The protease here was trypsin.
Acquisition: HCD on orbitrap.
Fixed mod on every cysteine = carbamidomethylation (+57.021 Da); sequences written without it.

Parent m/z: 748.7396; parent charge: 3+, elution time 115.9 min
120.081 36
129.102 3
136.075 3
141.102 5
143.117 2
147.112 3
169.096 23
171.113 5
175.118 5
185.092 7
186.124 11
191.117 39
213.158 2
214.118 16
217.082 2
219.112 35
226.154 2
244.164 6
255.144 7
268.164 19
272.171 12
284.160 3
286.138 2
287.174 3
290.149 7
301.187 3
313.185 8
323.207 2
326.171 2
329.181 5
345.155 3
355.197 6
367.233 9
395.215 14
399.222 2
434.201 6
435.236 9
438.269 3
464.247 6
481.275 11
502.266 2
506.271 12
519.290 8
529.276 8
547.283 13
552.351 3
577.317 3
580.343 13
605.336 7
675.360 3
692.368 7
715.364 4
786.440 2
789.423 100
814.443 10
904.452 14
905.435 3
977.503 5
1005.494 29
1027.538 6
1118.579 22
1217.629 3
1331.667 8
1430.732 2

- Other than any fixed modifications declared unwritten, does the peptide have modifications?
  Nope.

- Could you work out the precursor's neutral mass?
  Mass (neutral) 2243.197 Da, computed as (m/z − 1.00728) × 3.

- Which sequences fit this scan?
  #1 AFASGLPAVVNVLTDPSVAYPR (confidence 99%)

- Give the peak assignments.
  120.081: Imm-F
136.075: Imm-Y
141.102: int. PA-CO
143.117: int. GL-CO
169.096: int. PA
171.113: int. GL
175.118: y1
185.092: int. PS
186.124: int. VN-CO
191.117: a2
213.158: int. VL
214.118: int. VN
217.082: int. TD
219.112: b2
255.144: y2-NH3
268.164: int. GLP
272.171: y2
284.160: int. PSV
290.149: b3
313.185: int. VVN
329.181: int. ASGL
355.197: int. SGLP
367.233: int. PAVV
395.215: y7^2
434.201: b5
435.236: y3
481.275: int. PAVVN
506.271: y4
519.290: a6
529.276: b6-H2O
547.283: b6
580.343: int. PAVVNV
605.336: y5
692.368: y6
789.423: y7
814.443: b9
904.452: y8
1005.494: y9
1118.579: y10

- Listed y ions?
  y1, y2, y3, y4, y5, y6, y7, y8, y9 and y10.

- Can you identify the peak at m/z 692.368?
  For m/z 692.368, the assignment is y6: the last 6 residues (SVAYPR), charge 1+.